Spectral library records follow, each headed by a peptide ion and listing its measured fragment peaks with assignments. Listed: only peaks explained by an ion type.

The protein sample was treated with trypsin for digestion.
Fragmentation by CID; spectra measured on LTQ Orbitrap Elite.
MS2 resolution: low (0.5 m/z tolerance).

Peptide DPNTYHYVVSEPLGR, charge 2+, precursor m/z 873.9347
442.40 13 y_4
571.30 3 y_5
579.09 3 y_10(2+)
658.44 12 y_6
728.47 5 b_6
757.51 11 y_7
758.59 5 y_7 iso1
767.99 7 y_13(2+)
807.71 18 y_14-H2O(2+)
816.46 100 y_14(2+)
856.64 22 y_8
857.70 5 y_8 iso1
990.60 5 b_8
1019.69 20 y_9
1020.68 4 y_9 iso1
1089.63 7 b_9
1156.77 20 y_10
1157.75 6 y_10 iso1
1287.64 3 b_11-H2O
1305.64 4 b_11
1319.82 3 y_11
1420.82 3 y_12
Match confidence: 0.90